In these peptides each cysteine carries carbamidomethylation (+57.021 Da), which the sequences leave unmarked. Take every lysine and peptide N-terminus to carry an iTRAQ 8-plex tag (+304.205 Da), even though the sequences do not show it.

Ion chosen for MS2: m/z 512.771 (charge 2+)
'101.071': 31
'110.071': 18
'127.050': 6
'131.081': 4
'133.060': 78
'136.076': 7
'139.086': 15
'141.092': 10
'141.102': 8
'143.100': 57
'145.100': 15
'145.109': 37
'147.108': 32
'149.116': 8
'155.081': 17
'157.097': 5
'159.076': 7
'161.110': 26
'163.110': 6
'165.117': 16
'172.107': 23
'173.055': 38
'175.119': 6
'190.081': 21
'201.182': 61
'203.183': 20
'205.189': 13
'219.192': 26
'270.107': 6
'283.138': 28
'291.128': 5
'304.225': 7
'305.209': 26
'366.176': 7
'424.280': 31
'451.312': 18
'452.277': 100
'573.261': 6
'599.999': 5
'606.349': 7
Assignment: FPGQTGN
Posterior probability: 95%
Chemical formula: C38[13C]7H69N12[15N]O14; Share of listed intensity explained: 43%; Cleavage: one end was not made by the enzyme; Order not shown by the fragments: P2-G3
Matched peaks: {"133.060": "y1", "190.081": "y2", "291.128": "y3", "573.261": "y6", "452.277": "b1", "606.349": "b3", "173.055": "y2-NH3", "424.280": "a1", "283.138": "int. PGQ", "101.071": "Q immonium", "305.209": "intact tag"}

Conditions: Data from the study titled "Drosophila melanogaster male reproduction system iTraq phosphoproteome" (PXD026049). In terms of species, the sample is from Drosophila melanogaster. Sample conditions: material: male reproductive system (testis, accessory gland, ejaculatory duct, ejaculatory bulb); extract: TiO2 phosphopeptide enrichment; mixed conditions: Wolbachia wMel-infected and uninfected males, 3 replicates each. Cleavage enzyme: trypsin. Fragment spectra were generated by HCD and measured on Q Exactive HF.